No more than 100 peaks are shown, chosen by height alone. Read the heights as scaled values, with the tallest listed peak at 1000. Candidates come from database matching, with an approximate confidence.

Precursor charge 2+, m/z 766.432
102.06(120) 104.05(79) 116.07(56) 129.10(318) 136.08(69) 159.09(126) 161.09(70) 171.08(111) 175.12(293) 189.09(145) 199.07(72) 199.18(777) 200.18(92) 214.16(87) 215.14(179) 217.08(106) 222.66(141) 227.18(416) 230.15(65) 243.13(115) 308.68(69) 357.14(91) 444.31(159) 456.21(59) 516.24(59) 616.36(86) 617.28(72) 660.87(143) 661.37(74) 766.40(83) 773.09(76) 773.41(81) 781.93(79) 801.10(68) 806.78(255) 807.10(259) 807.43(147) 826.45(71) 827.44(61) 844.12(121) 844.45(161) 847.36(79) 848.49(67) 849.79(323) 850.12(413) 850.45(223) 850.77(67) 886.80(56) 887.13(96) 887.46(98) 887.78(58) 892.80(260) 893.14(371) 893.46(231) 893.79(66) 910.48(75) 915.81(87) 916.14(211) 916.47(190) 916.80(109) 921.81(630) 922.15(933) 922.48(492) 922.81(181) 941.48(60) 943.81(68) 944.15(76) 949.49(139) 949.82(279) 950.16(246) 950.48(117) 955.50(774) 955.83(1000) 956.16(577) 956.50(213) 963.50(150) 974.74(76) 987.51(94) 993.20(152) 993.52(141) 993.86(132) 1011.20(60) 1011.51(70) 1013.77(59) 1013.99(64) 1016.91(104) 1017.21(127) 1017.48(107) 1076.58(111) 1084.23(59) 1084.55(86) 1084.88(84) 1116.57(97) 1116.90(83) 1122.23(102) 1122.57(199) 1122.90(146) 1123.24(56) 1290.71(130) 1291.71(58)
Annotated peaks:
y1 175.12
y9 963.50
y12 1290.71
y10 1076.58
a2 214.16
immonium Y 136.08
y12 M+1 1291.71
First choice: QITLLDAAYATPVR
ID confidence: 0.60
Neutral mass: 1530.849 Da

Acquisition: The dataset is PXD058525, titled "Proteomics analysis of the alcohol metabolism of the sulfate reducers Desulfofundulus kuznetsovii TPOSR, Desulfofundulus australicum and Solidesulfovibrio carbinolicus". Recorded for this sample: material: cells; genotype: wild type; treatment: electron donor: ethanol; dose: 20 mM; medium: sulfate basal medium with cobalt and vitamin B12; time: mid-exponential phase. Digestion was done with trypsin. How were the spectra acquired? On Orbitrap Exploris 480, using HCD.